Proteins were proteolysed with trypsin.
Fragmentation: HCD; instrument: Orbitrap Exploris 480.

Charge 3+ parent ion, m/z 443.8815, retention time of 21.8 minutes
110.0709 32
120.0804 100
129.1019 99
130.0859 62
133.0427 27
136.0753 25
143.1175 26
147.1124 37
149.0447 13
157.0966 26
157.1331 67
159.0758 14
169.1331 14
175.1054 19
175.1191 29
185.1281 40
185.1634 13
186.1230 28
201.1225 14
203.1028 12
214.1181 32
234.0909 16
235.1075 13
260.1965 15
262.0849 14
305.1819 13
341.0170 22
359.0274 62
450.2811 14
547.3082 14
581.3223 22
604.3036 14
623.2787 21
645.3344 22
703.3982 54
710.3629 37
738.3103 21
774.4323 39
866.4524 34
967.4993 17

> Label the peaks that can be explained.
{"y1 +K": 147.1124, "y3 +FR": 450.2811, "y4 +M": 581.3223, "y5 +E": 710.3629, "y7 +GV": 866.4524, "y8 +T": 967.4993, "b2 +TT": 203.1028, "y1-18": 129.1019, "y1-17": 130.0859, "a2": 175.1054, "imm F": 120.0804, "imm C(cam)": 133.0427}

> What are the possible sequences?
TTC[Carbamidomethyl]TGVEMFRK
Probability: 99%

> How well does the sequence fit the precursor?
Calc. m/z 443.8812, error +0.7 ppm.

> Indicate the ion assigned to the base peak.
m/z 120.0804 is assigned as imm F, that is, the immonium ion of phenylalanine.

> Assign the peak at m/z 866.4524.
It is y7 at m/z 866.4524: the last 7 residues (GVEMFRK), charge 1+.

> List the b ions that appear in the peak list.
b2.